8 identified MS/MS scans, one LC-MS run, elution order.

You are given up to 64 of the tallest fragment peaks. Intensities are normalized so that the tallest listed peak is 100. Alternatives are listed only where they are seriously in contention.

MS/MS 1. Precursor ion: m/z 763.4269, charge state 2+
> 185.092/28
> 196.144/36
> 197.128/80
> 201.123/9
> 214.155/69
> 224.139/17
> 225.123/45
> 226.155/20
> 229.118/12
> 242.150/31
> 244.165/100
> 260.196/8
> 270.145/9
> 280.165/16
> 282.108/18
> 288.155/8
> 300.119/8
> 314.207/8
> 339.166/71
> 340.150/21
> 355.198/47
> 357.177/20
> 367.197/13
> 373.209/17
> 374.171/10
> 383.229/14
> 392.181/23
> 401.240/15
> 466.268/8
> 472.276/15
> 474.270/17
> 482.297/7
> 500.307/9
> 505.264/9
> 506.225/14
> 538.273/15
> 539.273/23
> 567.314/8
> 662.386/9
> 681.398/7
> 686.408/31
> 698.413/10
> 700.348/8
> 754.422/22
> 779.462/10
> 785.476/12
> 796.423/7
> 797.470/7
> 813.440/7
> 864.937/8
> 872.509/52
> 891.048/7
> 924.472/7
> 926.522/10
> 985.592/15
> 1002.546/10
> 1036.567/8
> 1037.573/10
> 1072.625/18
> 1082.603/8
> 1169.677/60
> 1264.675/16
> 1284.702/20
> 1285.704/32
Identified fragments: 185.09: PS internal, 201.12: SI internal, 214.16: a2, 224.14: b2-H2O, 225.12: b2-NH3, 226.16: y2-H2O, 229.12: LD internal, 242.15: b2, 244.17: y2, 270.15: SIS-H2O internal, 282.11: DPS-H2O internal, 288.16: SIS internal, 300.12: DPS internal, 314.21: VTL internal, 339.17: b3-H2O, 340.15: b3-NH3, 355.20: y3-H2O, 357.18: b3, 373.21: y3, 401.24: ISVT internal, 472.28: y4, 686.41: y6, 754.42: precursor-H2O++, 785.48: y7, 872.51: y8, 924.47: b9-NH3, 985.59: y9, 1036.57: b10-H2O, 1037.57: b10-H2O 13C, 1072.63: y10, 1169.68: y11, 1264.68: b12-H2O, 1284.70: y12
Assignment: QLDPSISVTLVEPK [99%]
PTMs: none | Formula: C68H116N16O23 | Intensity explained: 66% | Source protein: Sulfide dehydrogenase, flavoprotein subunit (fccB-1, Q8KDN1) | Observed mass: 1524.839 Da

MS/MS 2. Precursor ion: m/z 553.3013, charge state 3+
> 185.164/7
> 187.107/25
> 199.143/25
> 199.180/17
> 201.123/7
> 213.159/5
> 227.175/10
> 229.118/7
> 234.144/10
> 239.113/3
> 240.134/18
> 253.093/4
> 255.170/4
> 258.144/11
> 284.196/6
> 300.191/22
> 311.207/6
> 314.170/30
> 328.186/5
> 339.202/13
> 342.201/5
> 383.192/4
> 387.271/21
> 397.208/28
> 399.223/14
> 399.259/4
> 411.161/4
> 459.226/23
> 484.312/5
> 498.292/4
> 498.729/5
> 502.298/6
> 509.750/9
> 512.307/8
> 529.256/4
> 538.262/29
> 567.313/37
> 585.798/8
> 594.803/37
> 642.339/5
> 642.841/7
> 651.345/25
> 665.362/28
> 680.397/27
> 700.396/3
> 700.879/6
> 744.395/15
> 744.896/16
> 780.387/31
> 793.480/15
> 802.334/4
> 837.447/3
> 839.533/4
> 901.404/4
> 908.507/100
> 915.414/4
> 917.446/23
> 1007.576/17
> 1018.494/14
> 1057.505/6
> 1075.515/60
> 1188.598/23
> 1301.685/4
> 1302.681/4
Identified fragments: 185.16: VI-CO internal, 187.11: SV internal, 199.18: II-CO internal, 201.12: IS internal, 213.16: VI internal, 227.18: II internal, 229.12: DL internal, 239.11: TH internal, 240.13: b3-H2O, 253.09: HD internal, 258.14: b3, 284.20: IIG internal, 300.19: ISV internal, 328.19: DLV internal, 339.20: b4-H2O, 387.27: y3, 411.16: GTHD internal, 459.23: y7++, 502.30: y4, 509.75: y8++, 529.26: y9-H2O++, 538.26: y9++, 585.80: y10-H2O++, 594.80: y10++, 642.34: y11-H2O++, 642.84: y11-H2O++ 13C, 651.35: y11++, 665.36: y5, 700.88: y12++, 744.40: y13++, 744.90: y13++ 13C, 780.39: y6, 917.45: y7, 1018.49: y8, 1057.51: y9-H2O, 1075.52: y9, 1188.60: y10, 1301.69: y11, 1302.68: y11 13C
Assignment: GISVIIGTHDYDLVR [99%]
PTMs: none | Formula: C74H120N20O23 | Intensity explained: 60% | Source protein: Cell division ATP-binding protein FtsE (ftsE, Q8KEU2) | Observed mass: 1656.882 Da
Likely interfering peptide: VVDLLGIYSK (2+), giving 199.14: b2, 234.14: y2, 314.17: b3, 397.21: y3, 567.31: y5, 680.40: y6, 793.48: y7, 908.51: y8, 1007.58: y9

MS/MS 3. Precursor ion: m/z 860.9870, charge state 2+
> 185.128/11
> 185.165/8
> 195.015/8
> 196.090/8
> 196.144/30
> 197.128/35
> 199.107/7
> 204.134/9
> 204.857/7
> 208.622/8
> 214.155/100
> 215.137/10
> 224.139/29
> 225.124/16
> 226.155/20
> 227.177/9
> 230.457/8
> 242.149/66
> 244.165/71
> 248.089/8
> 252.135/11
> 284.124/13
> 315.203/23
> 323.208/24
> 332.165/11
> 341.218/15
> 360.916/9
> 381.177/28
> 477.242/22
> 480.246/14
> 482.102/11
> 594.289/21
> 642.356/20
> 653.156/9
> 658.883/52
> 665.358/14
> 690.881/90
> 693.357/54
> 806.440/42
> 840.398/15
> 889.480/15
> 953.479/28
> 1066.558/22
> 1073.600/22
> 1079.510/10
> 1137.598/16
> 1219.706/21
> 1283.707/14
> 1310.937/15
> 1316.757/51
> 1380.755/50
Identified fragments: 185.13: IA internal, 197.13: VP internal, 214.16: a2, 224.14: b2-H2O, 225.12: b2-NH3, 226.16: y2-H2O, 242.15: b2, 244.17: y2, 284.12: PAD internal, 315.20: y3, 323.21: b3-H2O, 332.17: M[+15.9949]IA internal, 341.22: b3, 381.18: PPAD internal, 480.25: PPADV internal, 594.29: PPADVN internal, 642.36: y12++, 658.88: y13-CH4SO++, 690.88: y13++, 1219.71: y12-CH4SO, 1283.71: y12, 1316.76: y13-CH4SO, 1380.76: y13
Assignment: QIVPPADVNVIM[+15.9949]IAPK [90%]
PTMs: oxidation on M12 | Formula: C78H133N19O22S | Intensity explained: 65% | Source protein: Ketol-acid reductoisomerase (NADP(+)) (ilvC, Q8KER7) | Observed mass: 1719.959 Da

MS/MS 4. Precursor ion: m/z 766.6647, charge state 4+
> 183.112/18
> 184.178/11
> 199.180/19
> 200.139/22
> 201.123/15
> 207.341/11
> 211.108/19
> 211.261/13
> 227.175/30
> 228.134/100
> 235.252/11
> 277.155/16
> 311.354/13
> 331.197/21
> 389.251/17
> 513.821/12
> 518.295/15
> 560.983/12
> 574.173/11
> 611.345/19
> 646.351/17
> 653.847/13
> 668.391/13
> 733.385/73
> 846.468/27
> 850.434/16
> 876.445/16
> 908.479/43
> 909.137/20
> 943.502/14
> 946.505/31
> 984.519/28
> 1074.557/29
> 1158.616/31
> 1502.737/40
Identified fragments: 183.11: LS-H2O internal, 200.14: a2, 201.12: LS internal, 211.11: b2-NH3, 228.13: b2, 277.16: IY internal, 389.25: y3, 518.30: y4, 646.35: b6, 733.39: y6, 846.47: y7, 908.48: y25+++, 1074.56: y9, 1502.74: y13
Assignment: INIYAARPGAIVGHKGEEINNLSQELTR [90%]
PTMs: none | Formula: C133H219N41O42 | Intensity explained: 55% | Source protein: Small ribosomal subunit protein uS3 (rpsC, Q8KAH8) | Observed mass: 3062.630 Da

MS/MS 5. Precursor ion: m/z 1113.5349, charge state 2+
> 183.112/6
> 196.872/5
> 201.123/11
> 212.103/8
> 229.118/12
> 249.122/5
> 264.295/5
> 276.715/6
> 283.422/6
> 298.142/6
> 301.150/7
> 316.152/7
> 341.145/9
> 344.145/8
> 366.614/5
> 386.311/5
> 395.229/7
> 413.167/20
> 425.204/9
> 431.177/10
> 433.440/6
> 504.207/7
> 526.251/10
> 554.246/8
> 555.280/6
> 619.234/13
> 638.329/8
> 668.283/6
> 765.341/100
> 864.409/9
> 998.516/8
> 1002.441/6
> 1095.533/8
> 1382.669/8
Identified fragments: 201.12: a2, 212.10: PN internal, 229.12: b2, 249.12: FT internal, 301.15: SNV internal, 316.15: a3, 341.15: PNE internal, 344.15: b3, 413.17: b4-H2O, 425.20: y3, 431.18: b4, 504.21: PNEY internal, 526.25: b5-H2O, 554.25: y4, 619.23: PNEYD internal, 668.28: y5, 765.34: y6, 864.41: y7, 1382.67: y12
Assignment: DIDSISNVAAQFTVPNEYDK [90%]
PTMs: none | Formula: C97H148N24O36 | Intensity explained: 74% | Source protein: Peptidase, M16 family (CT1548, Q8KC77) | Observed mass: 2225.055 Da

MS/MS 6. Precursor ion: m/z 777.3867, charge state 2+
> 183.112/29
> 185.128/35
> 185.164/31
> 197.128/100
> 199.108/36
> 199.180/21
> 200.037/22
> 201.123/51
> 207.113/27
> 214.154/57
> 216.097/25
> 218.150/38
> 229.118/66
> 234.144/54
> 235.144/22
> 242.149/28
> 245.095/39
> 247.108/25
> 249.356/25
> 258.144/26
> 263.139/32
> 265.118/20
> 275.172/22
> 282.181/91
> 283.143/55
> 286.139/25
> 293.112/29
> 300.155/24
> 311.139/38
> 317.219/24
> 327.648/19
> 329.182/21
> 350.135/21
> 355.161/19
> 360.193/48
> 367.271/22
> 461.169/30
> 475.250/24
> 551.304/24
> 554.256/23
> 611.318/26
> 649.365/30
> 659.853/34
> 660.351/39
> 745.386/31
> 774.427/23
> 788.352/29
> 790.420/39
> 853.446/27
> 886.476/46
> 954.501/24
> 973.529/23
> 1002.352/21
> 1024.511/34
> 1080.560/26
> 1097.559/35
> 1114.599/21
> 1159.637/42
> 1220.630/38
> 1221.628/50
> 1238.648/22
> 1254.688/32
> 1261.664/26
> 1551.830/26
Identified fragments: 265.12: a2, 293.11: b2, 886.48: y7, 1097.56: y9-NH3, 1114.60: y9, 1261.66: y10
Assignment: EYFEVSPEWVIR [90%]
PTMs: none | Formula: C74H104N16O21 | Intensity explained: 8% | Source protein: ABC transporter, periplasmic substrate-binding protein (CT0930, Q8KDW4) | Observed mass: 1552.759 Da

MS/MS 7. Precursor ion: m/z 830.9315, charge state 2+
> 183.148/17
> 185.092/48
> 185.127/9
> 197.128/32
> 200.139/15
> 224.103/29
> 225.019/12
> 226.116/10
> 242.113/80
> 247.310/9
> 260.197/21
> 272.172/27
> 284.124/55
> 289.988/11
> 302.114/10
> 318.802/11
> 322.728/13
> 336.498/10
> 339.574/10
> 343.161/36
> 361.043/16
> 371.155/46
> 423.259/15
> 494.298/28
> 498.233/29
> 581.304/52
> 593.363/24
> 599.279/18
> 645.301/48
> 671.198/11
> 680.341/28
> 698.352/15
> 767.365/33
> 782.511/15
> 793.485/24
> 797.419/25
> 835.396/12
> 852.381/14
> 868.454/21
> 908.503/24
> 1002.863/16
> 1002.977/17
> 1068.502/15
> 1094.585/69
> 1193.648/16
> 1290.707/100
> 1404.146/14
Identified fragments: 185.09: b2, 197.13: PV internal, 224.10: b3-H2O, 242.11: b3, 260.20: y2, 284.12: PGE internal, 302.11: WD internal, 343.16: a4, 371.16: b4, 423.26: y3, 494.30: y4, 498.23: PVWD internal, 593.36: y5, 599.28: PVWDT internal, 698.35: PVWDTV internal, 793.49: y7, 908.50: y8, 1068.50: b10, 1094.59: y9, 1193.65: y10, 1290.71: y11
Assignment: SPGEPVWDTVVAYLK [99%]
PTMs: none | Formula: C78H117N17O23 | Intensity explained: 61% | Source protein: Sulfur oxidation protein SoxB (soxB, Q8KDM5) | Observed mass: 1659.848 Da

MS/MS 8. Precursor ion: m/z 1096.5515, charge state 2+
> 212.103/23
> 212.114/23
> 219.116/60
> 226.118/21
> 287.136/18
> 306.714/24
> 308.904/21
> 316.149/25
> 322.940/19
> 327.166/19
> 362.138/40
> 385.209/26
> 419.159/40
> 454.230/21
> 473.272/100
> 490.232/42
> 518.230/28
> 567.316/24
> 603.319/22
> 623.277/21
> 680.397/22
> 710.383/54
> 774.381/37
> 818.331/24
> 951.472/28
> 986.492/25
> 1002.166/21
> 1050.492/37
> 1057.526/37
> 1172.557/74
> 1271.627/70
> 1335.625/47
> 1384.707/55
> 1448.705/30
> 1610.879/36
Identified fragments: 219.12: a2, 327.17: PQT internal, 362.14: b3, 385.21: DGVL internal, 419.16: b4, 454.23: b5-CH4SO, 473.27: y4, 490.23: a5, 518.23: b5, 567.32: b6-CH4SO, 680.40: b7-CH4SO, 710.38: y7-CH4SO, 774.38: y7, 986.49: y9-CH4SO, 1050.49: y9, 1057.53: y10-CH4SO, 1172.56: y11-CH4SO, 1271.63: y12-CH4SO, 1335.63: y12, 1384.71: y13-CH4SO, 1448.71: y13, 1610.88: y15-CH4SO
Assignment: M[+15.9949]VDGVLLLVDAFEGPM[+15.9949]PQTK [90%]
PTMs: oxidation on M1 and oxidation on M16 | Formula: C97H158N22O31S2 | Intensity explained: 76% | Source protein: Large ribosomal subunit assembly factor BipA (typA, Q8KCJ5) | Observed mass: 2191.088 Da

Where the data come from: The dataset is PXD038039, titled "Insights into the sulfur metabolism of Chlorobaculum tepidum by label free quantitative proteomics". The sample was taken from Chlorobaculum tepidum TLS. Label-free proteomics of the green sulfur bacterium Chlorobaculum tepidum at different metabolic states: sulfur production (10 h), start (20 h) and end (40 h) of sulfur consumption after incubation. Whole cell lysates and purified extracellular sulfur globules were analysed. Sample details: material: whole cell lysate; time: 20 hours post incubation. Proteins were subjected to digestion with trypsin. Dissociation method: HCD.